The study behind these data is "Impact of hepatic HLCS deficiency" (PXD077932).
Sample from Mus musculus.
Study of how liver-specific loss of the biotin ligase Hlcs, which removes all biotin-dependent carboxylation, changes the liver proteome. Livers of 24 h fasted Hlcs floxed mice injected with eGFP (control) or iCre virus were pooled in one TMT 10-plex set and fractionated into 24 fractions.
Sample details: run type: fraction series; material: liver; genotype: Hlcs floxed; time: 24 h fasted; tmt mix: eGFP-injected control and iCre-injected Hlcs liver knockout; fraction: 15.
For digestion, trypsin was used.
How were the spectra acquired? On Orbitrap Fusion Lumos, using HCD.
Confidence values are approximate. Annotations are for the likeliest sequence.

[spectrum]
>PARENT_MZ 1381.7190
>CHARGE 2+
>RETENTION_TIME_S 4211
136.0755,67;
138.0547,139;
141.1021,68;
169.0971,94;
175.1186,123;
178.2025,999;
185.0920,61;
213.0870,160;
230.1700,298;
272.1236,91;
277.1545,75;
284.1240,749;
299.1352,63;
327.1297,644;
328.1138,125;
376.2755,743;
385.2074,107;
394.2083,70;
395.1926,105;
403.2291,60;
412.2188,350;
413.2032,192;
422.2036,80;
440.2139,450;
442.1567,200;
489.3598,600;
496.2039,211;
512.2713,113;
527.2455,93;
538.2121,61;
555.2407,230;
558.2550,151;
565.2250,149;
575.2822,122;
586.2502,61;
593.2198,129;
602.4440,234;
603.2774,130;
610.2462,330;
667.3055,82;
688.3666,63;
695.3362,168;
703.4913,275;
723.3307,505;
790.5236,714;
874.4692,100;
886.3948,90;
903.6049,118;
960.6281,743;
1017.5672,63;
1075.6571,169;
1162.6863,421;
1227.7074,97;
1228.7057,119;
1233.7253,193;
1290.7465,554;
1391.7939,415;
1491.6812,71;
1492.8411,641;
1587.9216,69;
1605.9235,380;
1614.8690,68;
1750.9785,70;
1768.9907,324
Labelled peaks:
- y1, 376.28
- y2, 489.36
- y3, 602.44
- y4, 703.49
- y5, 790.52
- y6, 903.60
- y7, 960.63
- y8, 1075.66
- y9, 1162.69
- y10, 1233.73
- y11, 1290.75
- y12, 1391.79
- y13, 1492.84
- y14, 1605.92
- y15, 1768.99
- b3, 272.12
- b5, 440.21
- b6, 555.24
- y14-H2O, 1587.92
- y15-H2O, 1750.98
- b5-H2O, 422.20
- a5, 412.22
- a6, 527.25
- internal PA-CO, 141.10
- internal PA, 169.10
- internal DP-CO, 185.09
- internal DP, 213.09
- internal IY, 277.15
- internal PAD, 284.12
- internal PDN, 327.13
- internal DPD, 328.11
- internal DPDN, 442.16
- internal PADPD, 496.20
- internal PDNIY, 603.28
- internal PADPDN, 610.25
- imm Y, 136.08
- intact tag, 230.17
Shortlist:
  DGVPADPDNIYLTTGASDGISTILK[TMT6plex], 99%
Modified residues: a TMT 6/10/11-plex tag on K25
Mass error: +0.4 ppm
Intensity explained: 73%
Backbone bonds with an ion: 18 of 24
From protein: Alanine aminotransferase 2 (Gpt2, Q8BGT5)
Position in protein: 171-195
Species: Mus musculus
Measured neutral mass: 2761.423 Da
Order not shown by the fragments: D1-V3, P4-A5, P7-I10